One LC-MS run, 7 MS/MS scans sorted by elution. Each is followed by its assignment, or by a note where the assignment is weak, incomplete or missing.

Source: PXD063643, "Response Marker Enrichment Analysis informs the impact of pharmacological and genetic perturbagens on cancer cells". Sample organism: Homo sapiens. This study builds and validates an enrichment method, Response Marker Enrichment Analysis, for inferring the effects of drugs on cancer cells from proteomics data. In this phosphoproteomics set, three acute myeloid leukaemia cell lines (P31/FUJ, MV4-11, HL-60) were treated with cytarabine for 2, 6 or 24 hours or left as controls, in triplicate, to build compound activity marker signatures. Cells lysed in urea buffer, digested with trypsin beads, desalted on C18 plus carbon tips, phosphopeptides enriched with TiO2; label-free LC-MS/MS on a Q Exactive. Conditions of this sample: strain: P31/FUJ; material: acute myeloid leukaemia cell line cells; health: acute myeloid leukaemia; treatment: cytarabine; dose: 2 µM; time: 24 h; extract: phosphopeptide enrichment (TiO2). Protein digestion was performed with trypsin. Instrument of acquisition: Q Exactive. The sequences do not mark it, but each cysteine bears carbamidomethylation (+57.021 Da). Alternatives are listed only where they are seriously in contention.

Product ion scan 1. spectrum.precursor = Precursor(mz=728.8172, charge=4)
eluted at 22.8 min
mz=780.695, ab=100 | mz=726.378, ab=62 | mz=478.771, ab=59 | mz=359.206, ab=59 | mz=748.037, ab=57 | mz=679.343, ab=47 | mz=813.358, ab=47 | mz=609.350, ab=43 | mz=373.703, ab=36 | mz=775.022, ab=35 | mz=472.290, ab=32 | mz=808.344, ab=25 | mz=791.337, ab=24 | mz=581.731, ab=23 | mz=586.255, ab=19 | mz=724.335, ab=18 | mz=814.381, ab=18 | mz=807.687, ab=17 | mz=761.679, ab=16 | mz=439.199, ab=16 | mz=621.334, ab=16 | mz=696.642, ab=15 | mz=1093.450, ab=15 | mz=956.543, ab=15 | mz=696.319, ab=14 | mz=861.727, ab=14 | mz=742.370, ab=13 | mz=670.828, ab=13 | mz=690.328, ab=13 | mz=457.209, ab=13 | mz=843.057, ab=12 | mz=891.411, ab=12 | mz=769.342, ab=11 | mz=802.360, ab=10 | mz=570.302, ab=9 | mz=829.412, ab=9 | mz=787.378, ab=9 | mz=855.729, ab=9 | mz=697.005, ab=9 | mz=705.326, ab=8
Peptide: SGSGSVGNGSSRYS[Phospho]PSQNS[Phospho]PIHHIPSR
Assignment confidence: 45%
Other possibilities: SGSGSVGNGSSRYS[Phospho]PS[Phospho]QNSPIHHIPSR 10%; SGSGS[Phospho]VGNGSSRYSPSQNS[Phospho]PIHHIPSR 5%; SGS[Phospho]GSVGNGSSRYSPSQNS[Phospho]PIHHIPSR 5%; another sequence or form 35%
The site of the modification is ambiguous.
Fragment matches, taking the likeliest candidate: 359.206 (y3+), 373.703 (y6++), 457.209 (b6-H2O+), 472.290 (y4+), 478.771 (y8++), 570.302 (y10-H3PO4++), 609.350 (y5+), 726.378 (y13-H3PO4++), 813.358 (y21+++), 891.411 (y15-H3PO4++), 956.543 (y8+)

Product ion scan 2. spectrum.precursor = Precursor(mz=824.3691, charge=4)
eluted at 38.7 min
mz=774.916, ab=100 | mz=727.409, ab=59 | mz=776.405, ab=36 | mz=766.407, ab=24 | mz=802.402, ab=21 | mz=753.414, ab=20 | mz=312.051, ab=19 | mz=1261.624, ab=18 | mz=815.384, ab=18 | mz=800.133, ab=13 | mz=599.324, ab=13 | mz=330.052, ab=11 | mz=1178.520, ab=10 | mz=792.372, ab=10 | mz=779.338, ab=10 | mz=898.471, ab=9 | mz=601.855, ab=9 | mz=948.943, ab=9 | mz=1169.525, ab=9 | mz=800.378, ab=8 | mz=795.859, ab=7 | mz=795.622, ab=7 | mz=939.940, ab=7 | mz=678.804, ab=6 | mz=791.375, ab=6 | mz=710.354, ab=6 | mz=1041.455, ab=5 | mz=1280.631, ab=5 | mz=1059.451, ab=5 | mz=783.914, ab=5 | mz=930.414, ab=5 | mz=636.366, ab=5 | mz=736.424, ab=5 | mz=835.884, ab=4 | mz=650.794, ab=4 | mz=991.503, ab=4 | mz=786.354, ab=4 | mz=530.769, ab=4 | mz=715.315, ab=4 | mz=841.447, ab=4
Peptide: HSDEGKEFEQIEQLKSDDS[Phospho]NGIENNVPR
Assignment confidence: 50%
Other possibilities: HSDEGKEFEQIEQLKS[Phospho]DDSNGIENNVPR 35%
The site of the modification is ambiguous.
Species: Homo sapiens
Fragment matches, taking the likeliest candidate: 599.324 (y5+), 650.794 (b11++), 710.354 (y6-H2O+), 715.315 (b12++), 779.338 (b13++), 835.884 (b14++), 841.447 (y7+), 898.471 (y8+), 948.943 (y17-H3PO4++), 1059.451 (b9+), 1178.520 (b21-H3PO4++)

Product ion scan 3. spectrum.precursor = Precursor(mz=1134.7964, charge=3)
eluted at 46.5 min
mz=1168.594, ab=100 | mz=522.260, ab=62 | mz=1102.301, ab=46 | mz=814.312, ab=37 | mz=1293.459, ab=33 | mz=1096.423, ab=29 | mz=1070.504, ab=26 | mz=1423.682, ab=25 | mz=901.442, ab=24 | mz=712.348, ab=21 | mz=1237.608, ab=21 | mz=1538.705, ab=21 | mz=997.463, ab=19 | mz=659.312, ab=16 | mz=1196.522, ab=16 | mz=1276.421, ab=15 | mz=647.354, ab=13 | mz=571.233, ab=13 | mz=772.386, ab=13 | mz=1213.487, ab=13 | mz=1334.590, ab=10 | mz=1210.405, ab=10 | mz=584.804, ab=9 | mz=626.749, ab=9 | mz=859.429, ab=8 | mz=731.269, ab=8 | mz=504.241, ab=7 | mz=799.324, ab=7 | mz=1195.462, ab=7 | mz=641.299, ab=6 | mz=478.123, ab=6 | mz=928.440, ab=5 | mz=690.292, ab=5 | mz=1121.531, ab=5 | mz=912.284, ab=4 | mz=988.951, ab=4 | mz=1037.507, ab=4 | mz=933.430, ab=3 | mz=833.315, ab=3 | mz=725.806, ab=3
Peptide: CDDSPRT[Phospho]PSNTPSAEADWS[Phospho]PGLELHPDYK
Assignment confidence: 90%
Other possibilities: CDDS[Phospho]PRTPSNTPSAEADWS[Phospho]PGLELHPDYK 5%
The site of the modification is ambiguous.
Precursor error: +2.6 ppm
Species: Homo sapiens
Fragment matches, taking the likeliest candidate: 478.123 (b4+), 504.241 (y4-H2O+), 522.260 (y4+), 571.233 (int. PSAEAD), 584.804 (y10++), 641.299 (y5-H2O+), 659.312 (y5+), 712.348 (y12-H3PO4++), 731.269 (b6+), 772.386 (y6+), 799.324 (b15-H3PO4++), 814.312 (b7-H3PO4+), 901.442 (y7+), 912.284 (b7+), 997.463 (y18-H3PO4++), 1168.594 (y10+), 1210.405 (b10+), 1213.487 (b11-H3PO4+), 1237.608 (y11-H3PO4+), 1293.459 (b11-H2O+), 1423.682 (y12-H3PO4+), 1538.705 (y13-H3PO4+)

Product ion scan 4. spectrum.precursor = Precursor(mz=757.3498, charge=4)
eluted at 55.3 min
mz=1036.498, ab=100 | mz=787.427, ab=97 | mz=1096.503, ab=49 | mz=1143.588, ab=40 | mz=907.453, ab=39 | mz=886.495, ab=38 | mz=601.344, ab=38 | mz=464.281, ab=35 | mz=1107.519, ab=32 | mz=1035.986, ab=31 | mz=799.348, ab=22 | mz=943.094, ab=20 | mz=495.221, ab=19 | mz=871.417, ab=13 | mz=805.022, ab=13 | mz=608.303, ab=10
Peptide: SLVESVSSS[Phospho]PNKESNEEEQVWHFLGK
Assignment confidence: 25%
Other possibilities: SLVES[Phospho]VSSSPNKESNEEEQVWHFLGK 10%; SLVESVS[Phospho]SSPNKESNEEEQVWHFLGK 10%; S[Phospho]LVESVSSSPNKESNEEEQVWHFLGK 10%; another sequence or form 45%
The site of the modification is ambiguous.
Fragment matches, taking the likeliest candidate: 464.281 (y4+), 601.344 (y5+), 787.427 (y6+), 886.495 (y7+), 1035.986 (y17++), 1143.588 (y9+)

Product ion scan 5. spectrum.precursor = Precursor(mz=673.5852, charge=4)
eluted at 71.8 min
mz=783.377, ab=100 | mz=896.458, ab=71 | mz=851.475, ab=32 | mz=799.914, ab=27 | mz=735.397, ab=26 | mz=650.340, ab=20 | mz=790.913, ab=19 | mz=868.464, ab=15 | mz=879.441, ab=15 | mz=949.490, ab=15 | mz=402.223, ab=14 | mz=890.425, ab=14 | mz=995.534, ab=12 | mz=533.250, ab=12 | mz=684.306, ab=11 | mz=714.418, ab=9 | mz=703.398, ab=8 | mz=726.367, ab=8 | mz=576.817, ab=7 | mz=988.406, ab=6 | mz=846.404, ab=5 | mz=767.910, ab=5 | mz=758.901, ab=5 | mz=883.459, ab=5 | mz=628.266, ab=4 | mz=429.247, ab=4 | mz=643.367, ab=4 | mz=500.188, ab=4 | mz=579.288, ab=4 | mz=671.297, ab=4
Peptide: VIHDNFGIVEGLM[Oxidation]TTVHAITAT[Phospho]QK
Assignment confidence: 70%
Other possibilities: VIHDNFGIVEGLM[Oxidation]TTVHAIT[Phospho]ATQK 30%
The site of the modification is ambiguous.
Species: Homo sapiens
Fragment matches, taking the likeliest candidate: 429.247 (y4-H3PO4+), 576.817 (y11-H3PO4++), 579.288 (b5+), 628.266 (y5+), 643.367 (y6-H3PO4+), 650.340 (y12-H3PO4++), 714.418 (y7-H3PO4+), 726.367 (b6+), 735.397 (y14-H3PO4++), 783.377 (b7+), 799.914 (y15-H3PO4++), 851.475 (y8-H3PO4+), 868.464 (a8+), 879.441 (b8-NH3+), 896.458 (b8+), 995.534 (b9+)

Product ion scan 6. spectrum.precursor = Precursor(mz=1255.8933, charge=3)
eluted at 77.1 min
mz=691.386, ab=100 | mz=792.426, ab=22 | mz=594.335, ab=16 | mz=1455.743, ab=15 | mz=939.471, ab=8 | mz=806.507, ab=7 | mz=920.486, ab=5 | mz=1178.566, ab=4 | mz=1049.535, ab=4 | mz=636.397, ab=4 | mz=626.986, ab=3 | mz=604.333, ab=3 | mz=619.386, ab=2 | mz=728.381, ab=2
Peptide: VVNPLIGLLGEYGGDS[Phospho]DYEEEEEEEQTPPPQPR
Assignment confidence: 45%
Other possibilities: VVNPLIGLLGEYGGDSDY[Phospho]EEEEEEEQTPPPQPR 25%; VVNPLIGLLGEY[Phospho]GGDSDYEEEEEEEQTPPPQPR 20%
The site of the modification is ambiguous.
Species: Homo sapiens
Fragment matches, taking the likeliest candidate: 594.335 (y5+), 619.386 (b6-NH3+), 636.397 (b6+), 691.386 (y6+), 792.426 (y7+), 806.507 (b8+), 920.486 (y8+), 1049.535 (y9+), 1178.566 (y10+)

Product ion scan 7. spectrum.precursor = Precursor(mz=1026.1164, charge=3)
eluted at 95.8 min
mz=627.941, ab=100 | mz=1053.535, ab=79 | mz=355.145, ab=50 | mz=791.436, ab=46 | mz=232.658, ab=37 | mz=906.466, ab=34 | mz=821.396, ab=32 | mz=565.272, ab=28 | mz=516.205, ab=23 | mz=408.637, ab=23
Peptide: EY[Phospho]GSTSSIDVQGMPEQSFFDILNEFR
Assignment confidence: 35%
Other possibilities: EYGS[Phospho]TSSIDVQGMPEQSFFDILNEFR 5%; EYGSTS[Phospho]SIDVQGMPEQSFFDILNEFR 5%; EYGSTSS[Phospho]IDVQGMPEQSFFDILNEFR 5%; another sequence or form 50%
The site of the modification is ambiguous.
Fragment matches, taking the likeliest candidate: 565.272 (y4+), 791.436 (y6+), 821.396 (y13++), 906.466 (y7+), 1053.535 (y8+)